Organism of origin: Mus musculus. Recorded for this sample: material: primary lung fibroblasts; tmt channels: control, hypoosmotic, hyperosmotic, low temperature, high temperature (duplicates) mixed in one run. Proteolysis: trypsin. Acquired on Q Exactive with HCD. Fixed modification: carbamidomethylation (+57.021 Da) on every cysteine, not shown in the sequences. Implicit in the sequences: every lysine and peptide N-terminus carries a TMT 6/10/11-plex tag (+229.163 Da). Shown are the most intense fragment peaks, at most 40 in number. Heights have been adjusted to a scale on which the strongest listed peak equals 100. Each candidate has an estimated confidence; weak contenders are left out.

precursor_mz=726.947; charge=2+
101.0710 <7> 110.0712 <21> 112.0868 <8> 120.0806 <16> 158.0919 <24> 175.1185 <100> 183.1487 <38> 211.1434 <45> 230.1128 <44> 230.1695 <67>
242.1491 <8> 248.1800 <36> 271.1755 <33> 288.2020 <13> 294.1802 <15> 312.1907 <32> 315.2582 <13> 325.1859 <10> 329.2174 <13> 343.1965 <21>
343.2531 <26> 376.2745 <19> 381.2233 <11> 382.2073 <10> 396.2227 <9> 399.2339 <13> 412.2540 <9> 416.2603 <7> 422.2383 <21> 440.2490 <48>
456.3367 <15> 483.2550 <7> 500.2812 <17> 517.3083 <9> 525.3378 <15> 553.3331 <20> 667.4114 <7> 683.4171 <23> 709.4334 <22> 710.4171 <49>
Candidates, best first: {"LLFTMLEK": "55%"}
Ion assignments: 376.2745 = y1; 343.2531 = b1; 456.3367 = b2; 315.2582 = a1; 120.0806 = immonium F; 230.1695 = cleaved tag